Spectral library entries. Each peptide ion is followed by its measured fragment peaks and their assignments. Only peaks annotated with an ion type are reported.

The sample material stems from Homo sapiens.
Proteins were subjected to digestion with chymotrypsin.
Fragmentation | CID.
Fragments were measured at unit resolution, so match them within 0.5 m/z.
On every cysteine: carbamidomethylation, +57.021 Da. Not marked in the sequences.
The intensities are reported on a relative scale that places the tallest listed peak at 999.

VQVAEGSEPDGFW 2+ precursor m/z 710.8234
- {327.2, 89} b3
- {398.3, 104} b4
- {527.3, 327} b5
- {528.2, 89} b5+i
- {621.3, 999} y5
- {622.3, 183} y5+i
- {653.4, 90} b7-H2O
- {671.4, 305} b7
- {702.0, 595} prec-H2O(2+)
- {750.3, 301} y6
- {782.4, 180} b8-H2O
- {800.4, 827} b8
- {801.4, 171} b8+i
- {894.3, 604} y8
- {895.4, 185} y8+i
- {1023.4, 226} y9
- {1094.4, 189} y10
- {1216.5, 391} b12
- {1217.6, 164} b12+i
Confidence: firm, 99%

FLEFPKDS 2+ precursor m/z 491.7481
- {221.2, 32} y2
- {233.2, 429} a2
- {243.1, 55} b2-H2O
- {261.2, 374} b2
- {390.2, 164} b3
- {446.2, 242} y4
- {447.2, 44} y4+i
- {482.6, 239} prec-H2O(2+)
- {509.3, 41} a4
- {537.3, 94} b4
- {593.3, 326} y5
- {594.3, 68} y5+i
- {704.3, 149} y6-H2O
- {722.3, 999} y6
- {723.3, 195} y6+i
- {835.4, 38} y7
- {877.4, 42} b7
Confidence: firm, 99%

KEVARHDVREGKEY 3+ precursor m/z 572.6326
- {311.1, 29} y2
- {357.3, 46} b3
- {391.1, 109} y6(2+)
- {440.9, 999} y7(2+)
- {498.4, 35} y8(2+)
- {512.4, 93} b13(3+)
- {703.6, 158} b12(2+)
- {730.0, 132} y12(2+)
- {768.2, 120} b13(2+)
- {785.6, 84} y13-H2O(2+)
- {794.6, 422} y13(2+)
- {819.4, 111} b7-NH3
- {820.4, 41} b7-NH3+i
- {836.5, 439} b7
- {837.5, 122} b7+i
- {880.5, 44} y7
Confidence: firm, 99%